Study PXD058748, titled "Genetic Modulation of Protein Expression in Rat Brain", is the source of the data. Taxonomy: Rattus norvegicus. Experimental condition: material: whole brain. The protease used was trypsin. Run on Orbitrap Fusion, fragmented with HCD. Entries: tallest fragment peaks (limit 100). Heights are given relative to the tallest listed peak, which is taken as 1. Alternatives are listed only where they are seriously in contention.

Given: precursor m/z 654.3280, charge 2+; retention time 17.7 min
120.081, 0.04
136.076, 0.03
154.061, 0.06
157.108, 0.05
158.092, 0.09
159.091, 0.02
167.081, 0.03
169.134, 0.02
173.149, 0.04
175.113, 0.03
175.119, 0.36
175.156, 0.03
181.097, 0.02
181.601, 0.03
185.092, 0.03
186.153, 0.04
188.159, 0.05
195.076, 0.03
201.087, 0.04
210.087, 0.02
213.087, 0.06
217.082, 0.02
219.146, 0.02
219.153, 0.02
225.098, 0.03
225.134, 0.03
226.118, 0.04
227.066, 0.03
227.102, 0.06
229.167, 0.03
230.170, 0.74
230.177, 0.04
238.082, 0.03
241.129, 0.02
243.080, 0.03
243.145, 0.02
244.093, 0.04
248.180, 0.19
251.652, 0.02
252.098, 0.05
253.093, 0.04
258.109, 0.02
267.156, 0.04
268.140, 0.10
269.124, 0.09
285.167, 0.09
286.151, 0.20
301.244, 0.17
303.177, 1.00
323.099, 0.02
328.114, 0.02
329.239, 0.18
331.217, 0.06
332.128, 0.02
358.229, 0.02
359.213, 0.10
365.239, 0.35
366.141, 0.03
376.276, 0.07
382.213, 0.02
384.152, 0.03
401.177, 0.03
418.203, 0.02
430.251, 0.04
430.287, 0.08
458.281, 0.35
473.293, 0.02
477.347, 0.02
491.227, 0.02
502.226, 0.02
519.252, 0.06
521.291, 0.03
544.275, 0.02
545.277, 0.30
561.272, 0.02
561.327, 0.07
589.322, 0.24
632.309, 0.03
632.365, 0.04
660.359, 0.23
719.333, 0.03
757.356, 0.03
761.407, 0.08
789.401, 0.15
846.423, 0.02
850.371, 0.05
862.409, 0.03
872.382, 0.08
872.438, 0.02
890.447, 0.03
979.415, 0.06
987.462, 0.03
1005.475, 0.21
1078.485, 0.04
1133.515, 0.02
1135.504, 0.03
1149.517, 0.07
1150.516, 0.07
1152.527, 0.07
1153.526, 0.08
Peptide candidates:
1. [TMT6plex]-VEMAETDQR (confidence 99%)
Calculated monoisotopic mass: 1306.6390 Da | Mass error: +1.9 ppm | Explained intensity: 59% | Taxon: Rattus norvegicus | Residues the ladder does not order: none
What each peak is:
175.119,y1
303.177,y2
418.203,y3
519.252,y4
719.333,y6
850.371,y7
979.415,y8
329.239,b1
458.281,b2
589.322,b3
660.359,b4
789.401,b5
890.447,b6
1005.475,b7
157.108,y1-H2O
158.092,y1-NH3
285.167,y2-H2O
286.151,y2-NH3
401.177,y3-NH3
502.226,y4-NH3
872.438,b6-H2O
987.462,b7-H2O
301.244,a1
430.287,a2
561.327,a3
632.365,a4
761.407,a5
201.087,internal-AE
217.082,internal-TD
244.093,internal-DQ
332.128,internal-EMA
230.170,cleaved tag